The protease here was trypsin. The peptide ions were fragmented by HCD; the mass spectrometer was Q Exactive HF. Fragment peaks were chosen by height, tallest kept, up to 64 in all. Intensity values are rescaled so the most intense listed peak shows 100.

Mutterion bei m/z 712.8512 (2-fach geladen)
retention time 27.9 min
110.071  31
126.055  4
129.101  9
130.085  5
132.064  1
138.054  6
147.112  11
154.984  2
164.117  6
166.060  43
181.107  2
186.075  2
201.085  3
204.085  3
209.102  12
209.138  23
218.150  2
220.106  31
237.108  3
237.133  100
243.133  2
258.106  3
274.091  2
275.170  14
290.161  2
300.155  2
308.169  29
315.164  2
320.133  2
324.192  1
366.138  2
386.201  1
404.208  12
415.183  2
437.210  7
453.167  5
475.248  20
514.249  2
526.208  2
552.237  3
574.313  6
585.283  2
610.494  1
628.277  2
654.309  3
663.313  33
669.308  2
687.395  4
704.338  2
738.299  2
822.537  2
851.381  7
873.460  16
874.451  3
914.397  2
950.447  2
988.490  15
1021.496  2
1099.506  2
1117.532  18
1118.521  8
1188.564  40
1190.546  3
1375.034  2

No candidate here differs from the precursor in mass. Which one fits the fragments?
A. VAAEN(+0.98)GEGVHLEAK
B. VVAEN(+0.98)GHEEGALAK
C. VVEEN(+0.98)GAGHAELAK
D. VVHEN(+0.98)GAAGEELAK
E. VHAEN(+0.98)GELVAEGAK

E

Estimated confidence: very high, 99%
What each peak is: 110.07 [imm H]; 129.10 [y1-H2O]; 130.09 [y1-NH3]; 147.11 [y1]; 181.11 [int(HA-CO)]; 201.09 [int(AE)]; 209.10 [int(HA)]; 209.14 [a2]; 218.15 [y2]; 237.13 [b2]; 243.13 [int(EL)]; 258.11 [int(AEG)]; 275.17 [y3]; 290.16 [b3-H2O]; 300.16 [int(GEL)]; 308.17 [b3]; 386.20 [y4-H2O]; 404.21 [y4]; 437.21 [b4]; 453.17 [int(HAEN(+0.98))]; 475.25 [y5]; 552.24 [b5]; 574.31 [y6]; 654.31 [y13-H2O++]; 663.31 [y13++]; 687.40 [y7]; 704.34 [precursor-NH3++]; 738.30 [b7]; 851.38 [b8]; 873.46 [y9]; 950.45 [b9]; 988.49 [y10]; 1021.50 [b10]; 1099.51 [y11-H2O]; 1117.53 [y11]; 1188.56 [y12]